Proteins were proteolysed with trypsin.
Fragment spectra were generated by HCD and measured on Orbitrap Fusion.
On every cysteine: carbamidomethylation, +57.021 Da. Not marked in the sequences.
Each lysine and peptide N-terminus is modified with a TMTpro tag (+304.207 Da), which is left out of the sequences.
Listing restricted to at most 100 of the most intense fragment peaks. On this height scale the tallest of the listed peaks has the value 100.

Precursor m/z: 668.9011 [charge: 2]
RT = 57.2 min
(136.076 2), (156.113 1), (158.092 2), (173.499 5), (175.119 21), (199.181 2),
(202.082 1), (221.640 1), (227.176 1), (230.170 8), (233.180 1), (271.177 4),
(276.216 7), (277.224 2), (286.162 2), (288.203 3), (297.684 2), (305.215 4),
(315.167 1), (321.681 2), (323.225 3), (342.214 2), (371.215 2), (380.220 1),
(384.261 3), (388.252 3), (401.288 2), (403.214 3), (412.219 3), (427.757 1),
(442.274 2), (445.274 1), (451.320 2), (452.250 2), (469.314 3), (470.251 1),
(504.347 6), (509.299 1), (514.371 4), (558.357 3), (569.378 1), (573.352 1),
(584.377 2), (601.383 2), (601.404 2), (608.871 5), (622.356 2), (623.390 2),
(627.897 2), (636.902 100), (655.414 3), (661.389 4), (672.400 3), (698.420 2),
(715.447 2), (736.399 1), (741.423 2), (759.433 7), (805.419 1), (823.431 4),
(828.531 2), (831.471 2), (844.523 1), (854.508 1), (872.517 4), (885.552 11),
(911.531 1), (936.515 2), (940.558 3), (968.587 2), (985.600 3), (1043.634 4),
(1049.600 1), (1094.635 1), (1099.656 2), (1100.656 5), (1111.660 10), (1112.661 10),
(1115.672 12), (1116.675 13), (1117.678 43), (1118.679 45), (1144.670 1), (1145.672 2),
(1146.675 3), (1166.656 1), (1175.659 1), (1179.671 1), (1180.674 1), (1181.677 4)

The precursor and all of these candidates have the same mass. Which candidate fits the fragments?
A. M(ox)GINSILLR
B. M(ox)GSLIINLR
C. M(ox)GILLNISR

A, that is, M(ox)GINSILLR.

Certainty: near certain, 99%
Interpreted peaks: 158.09 y1-NH3, 175.12 y1, 271.18 y2-NH3, 288.20 y2, 305.22 intact tag, 384.26 y3-NH3, 401.29 y3, 445.27 b2-CH4SO, 452.25 b1, 514.37 y4, 558.36 b3-CH4SO, 584.38 y5-NH3, 601.40 y5, 622.36 b3, 636.90 precursor-CH4SO(2+), 672.40 b4-CH4SO, 698.42 y6-NH3, 715.45 y6, 736.40 b4, 759.43 b5-CH4SO, 805.42 b5-H2O, 823.43 b5, 828.53 y7, 872.52 b6-CH4SO, 885.55 y8, 936.52 b6, 985.60 b7-CH4SO, 1049.60 b7, 1144.67 b8-H2O